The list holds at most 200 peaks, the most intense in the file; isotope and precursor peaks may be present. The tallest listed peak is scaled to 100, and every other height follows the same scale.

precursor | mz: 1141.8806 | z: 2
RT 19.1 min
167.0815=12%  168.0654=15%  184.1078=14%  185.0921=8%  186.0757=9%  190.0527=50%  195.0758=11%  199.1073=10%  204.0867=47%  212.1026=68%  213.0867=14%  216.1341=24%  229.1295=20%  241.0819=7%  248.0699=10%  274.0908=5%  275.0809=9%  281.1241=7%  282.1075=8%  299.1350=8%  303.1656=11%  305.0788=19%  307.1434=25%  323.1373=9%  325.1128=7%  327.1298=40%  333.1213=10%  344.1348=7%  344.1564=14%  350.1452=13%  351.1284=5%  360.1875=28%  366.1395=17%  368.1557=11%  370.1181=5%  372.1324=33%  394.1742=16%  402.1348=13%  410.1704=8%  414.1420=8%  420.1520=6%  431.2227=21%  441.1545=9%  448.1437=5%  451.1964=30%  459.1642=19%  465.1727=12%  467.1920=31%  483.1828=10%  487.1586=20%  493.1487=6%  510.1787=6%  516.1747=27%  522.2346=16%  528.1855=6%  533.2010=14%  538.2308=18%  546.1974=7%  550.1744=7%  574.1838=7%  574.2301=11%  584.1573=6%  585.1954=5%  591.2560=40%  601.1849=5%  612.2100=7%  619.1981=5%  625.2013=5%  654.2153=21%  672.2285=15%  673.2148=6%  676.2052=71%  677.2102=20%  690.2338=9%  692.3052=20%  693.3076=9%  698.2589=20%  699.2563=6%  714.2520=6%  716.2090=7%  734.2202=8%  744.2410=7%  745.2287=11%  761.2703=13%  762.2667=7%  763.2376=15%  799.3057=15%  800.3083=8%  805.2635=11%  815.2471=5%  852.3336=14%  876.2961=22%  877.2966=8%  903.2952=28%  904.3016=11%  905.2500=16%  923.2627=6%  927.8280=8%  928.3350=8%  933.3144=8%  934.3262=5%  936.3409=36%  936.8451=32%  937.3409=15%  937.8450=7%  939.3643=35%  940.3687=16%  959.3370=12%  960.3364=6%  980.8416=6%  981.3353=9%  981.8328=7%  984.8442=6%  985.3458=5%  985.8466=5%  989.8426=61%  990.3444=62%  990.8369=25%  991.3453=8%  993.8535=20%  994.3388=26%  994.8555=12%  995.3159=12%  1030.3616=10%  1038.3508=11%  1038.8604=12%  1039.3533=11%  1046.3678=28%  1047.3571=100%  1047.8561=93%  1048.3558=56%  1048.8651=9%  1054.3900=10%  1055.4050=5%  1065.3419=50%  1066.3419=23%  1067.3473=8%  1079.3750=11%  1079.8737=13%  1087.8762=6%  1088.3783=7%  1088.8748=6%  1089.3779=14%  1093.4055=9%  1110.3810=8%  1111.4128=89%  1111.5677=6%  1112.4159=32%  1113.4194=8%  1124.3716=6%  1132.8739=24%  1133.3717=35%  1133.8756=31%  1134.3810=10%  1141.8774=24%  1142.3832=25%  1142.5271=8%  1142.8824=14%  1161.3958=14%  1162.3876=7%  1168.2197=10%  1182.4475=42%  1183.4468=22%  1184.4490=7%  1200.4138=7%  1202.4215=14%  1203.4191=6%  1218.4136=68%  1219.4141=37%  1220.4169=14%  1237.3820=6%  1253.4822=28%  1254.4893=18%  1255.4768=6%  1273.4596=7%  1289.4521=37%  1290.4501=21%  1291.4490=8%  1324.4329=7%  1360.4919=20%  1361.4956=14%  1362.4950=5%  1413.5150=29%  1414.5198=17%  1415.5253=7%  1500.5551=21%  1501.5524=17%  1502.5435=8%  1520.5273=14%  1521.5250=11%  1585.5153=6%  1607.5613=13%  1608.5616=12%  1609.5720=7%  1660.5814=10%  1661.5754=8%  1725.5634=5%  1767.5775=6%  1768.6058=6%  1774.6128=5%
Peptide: [Acetyl]-M[Oxidation]DPNC[Carbamidomethyl]SC[Carbamidomethyl]ATDGSC[Carbamidomethyl]SC[Carbamidomethyl]AGSC[Carbamidomethyl]K (near certain, 99%)
PTMs: acetylation on the N-terminus, oxidation on M1, carbamidomethylation on C5, carbamidomethylation on C7, carbamidomethylation on C13, carbamidomethylation on C15 and carbamidomethylation on C19
Formula: C81H131N27O38S6
Monoisotopic mass: 2281.7473 Da
Bond coverage: 12 of 19
Fragment ions: 307.1434 y2 | 394.1742 y3 | 451.1964 y4 | 522.2346 y5 | 1289.4521 y12 | 1360.4919 y13 | 1520.5273 y14 | 1607.5613 y15 | 1767.5775 y16 | 989.8426 y18²⁺ | 1047.3571 y19²⁺ | 190.0527 b1 | 305.0788 b2 | 402.1348 b3 | 516.1747 b4 | 676.2052 b5 | 763.2376 b6 | 923.2627 b7 | 528.1855 y10-H2O²⁺ | 980.8416 y18-H2O²⁺ | 981.3353 y18-NH3²⁺ | 1038.3508 y19-H2O²⁺ | 241.0819 b2-CH4SO | 612.2100 b5-CH4SO | 745.2287 b6-H2O | 905.2500 b7-H2O | 1132.8739 parent-H2O²⁺ | 1141.8774 parent²⁺ | 327.1298 internal DPN | 333.1213 internal C[Carbamidomethyl]AT | 372.1324 internal PNC[Carbamidomethyl] | 420.1520 internal SC[Carbamidomethyl]AT | 459.1642 internal PNC[Carbamidomethyl]S | 487.1586 internal DPNC[Carbamidomethyl] | 619.1981 internal PNC[Carbamidomethyl]SC[Carbamidomethyl] | 690.2338 internal PNC[Carbamidomethyl]SC[Carbamidomethyl]A | 677.2102 b5 iso1 | 981.8328 y18-NH3²⁺ iso1 | 990.3444 y18²⁺ iso1 | 1038.8604 y19-H2O²⁺ iso1 | 1039.3533 y19-H2O²⁺ iso2 | 1047.8561 y19²⁺ iso1 | 1048.3558 y19²⁺ iso2 | 1048.8651 y19²⁺ iso3 | 1133.3717 parent-H2O²⁺ iso1 | 1133.8756 parent-H2O²⁺ iso2 | 1134.3810 parent-H2O²⁺ iso3 | 1142.3832 parent²⁺ iso1 | 1142.8824 parent²⁺ iso2 | 1290.4501 y12 iso1 | 1291.4490 y12 iso2 | 1361.4956 y13 iso1 | 1362.4950 y13 iso2 | 1521.5250 y14 iso1 | 1608.5616 y15 iso1 | 1609.5720 y15 iso2

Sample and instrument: The proteins underwent trypsin digestion. Ions fragmented via HCD.